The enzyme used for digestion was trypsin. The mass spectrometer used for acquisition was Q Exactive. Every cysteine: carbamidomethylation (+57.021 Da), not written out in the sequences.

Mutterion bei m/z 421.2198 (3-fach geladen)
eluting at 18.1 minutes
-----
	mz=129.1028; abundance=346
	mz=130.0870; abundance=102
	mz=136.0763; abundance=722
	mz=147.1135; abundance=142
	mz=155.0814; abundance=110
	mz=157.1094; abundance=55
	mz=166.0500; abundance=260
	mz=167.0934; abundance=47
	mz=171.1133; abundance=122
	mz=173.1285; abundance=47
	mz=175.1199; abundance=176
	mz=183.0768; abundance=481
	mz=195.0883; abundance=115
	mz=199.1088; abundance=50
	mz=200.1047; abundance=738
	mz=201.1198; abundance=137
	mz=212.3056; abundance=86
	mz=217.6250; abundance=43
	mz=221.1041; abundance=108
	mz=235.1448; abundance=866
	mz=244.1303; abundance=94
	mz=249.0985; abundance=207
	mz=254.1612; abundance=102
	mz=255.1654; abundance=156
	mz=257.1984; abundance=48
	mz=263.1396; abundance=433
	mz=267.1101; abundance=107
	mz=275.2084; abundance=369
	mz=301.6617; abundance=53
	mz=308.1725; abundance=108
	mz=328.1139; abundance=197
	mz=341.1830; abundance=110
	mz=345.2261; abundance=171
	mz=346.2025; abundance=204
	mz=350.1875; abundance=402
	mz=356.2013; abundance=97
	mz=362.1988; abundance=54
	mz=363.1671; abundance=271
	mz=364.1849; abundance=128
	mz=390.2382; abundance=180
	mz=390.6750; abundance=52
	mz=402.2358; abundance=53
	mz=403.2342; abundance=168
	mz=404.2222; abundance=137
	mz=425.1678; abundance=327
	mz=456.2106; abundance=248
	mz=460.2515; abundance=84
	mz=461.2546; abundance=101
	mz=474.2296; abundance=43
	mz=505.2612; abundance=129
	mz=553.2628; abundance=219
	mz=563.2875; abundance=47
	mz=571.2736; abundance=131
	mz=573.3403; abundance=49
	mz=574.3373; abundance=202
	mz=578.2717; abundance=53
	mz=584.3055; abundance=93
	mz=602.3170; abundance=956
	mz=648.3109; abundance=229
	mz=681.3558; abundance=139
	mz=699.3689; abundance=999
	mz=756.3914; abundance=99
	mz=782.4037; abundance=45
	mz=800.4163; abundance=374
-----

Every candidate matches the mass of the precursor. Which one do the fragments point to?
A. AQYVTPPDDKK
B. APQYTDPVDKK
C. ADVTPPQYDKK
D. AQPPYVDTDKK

Best fit: A

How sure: 99%
Annotated peaks: y1-H2O at 129.1028, y1-NH3 at 130.0870, Imm-Y at 136.0763, y1 at 147.1135, internal TP-CO at 171.1133, b2-NH3 at 183.0768, internal TP at 199.1088, b2 at 200.1047, internal YV-CO at 235.1448, y4-H2O++ at 244.1303, y2-H2O at 257.1984, internal YV at 263.1396, y2 at 275.2084, y5++ at 301.6617, internal PDD at 328.1139, y6-H2O++ at 341.1830, y6++ at 350.1875, b3 at 363.1671, internal YVT at 364.1849, y3 at 390.2382, internal PPDD at 425.1678, internal PDDK at 456.2106, y4 at 505.2612, internal PPDDK at 553.2628, b5 at 563.2875, y5-H2O at 584.3055, y5 at 602.3170, y6-H2O at 681.3558, y6 at 699.3689, y7-H2O at 782.4037, y7 at 800.4163